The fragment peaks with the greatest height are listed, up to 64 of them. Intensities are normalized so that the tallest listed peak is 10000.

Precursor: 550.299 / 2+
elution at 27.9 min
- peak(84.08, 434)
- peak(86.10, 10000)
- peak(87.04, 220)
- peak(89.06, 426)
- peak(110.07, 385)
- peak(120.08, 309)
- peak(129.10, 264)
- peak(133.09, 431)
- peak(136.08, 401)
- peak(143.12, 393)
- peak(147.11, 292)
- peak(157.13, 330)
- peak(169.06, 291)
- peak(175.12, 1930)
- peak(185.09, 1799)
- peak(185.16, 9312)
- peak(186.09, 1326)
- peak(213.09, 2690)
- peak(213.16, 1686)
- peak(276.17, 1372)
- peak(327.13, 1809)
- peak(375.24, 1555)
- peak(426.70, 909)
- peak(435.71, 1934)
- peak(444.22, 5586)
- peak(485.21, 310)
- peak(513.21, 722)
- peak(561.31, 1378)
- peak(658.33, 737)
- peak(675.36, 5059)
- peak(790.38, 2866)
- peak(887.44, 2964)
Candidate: LVPDNWVTR
Match confidence: 99%
Mods: none; Elemental formula: C50H78N14O14; Bond coverage: 7 of 8; Order taken from the database: L1-V2
Fragment assignments:
- peak(84.08, 434) ?
- peak(86.10, 10000) Imm-L/I
- peak(87.04, 220) ?
- peak(89.06, 426) ?
- peak(110.07, 385) ?
- peak(120.08, 309) ?
- peak(129.10, 264) ?
- peak(133.09, 431) ?
- peak(136.08, 401) ?
- peak(143.12, 393) ?
- peak(147.11, 292) ?
- peak(157.13, 330) ?
- peak(169.06, 291) ?
- peak(175.12, 1930) y1
- peak(185.09, 1799) int PD-CO
- peak(185.16, 9312) a2
- peak(186.09, 1326) ?
- peak(213.09, 2690) int PD
- peak(213.16, 1686) b2
- peak(276.17, 1372) y2
- peak(327.13, 1809) int PDN
- peak(375.24, 1555) y3
- peak(426.70, 909) ?
- peak(435.71, 1934) y7-NH3^2+
- peak(444.22, 5586) y7^2+
- peak(485.21, 310) ?
- peak(513.21, 722) int PDNW
- peak(561.31, 1378) y4
- peak(658.33, 737) y5-NH3
- peak(675.36, 5059) y5
- peak(790.38, 2866) y6
- peak(887.44, 2964) y7

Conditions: Enzyme used for proteolysis: trypsin. The peptides were measured on Q Exactive.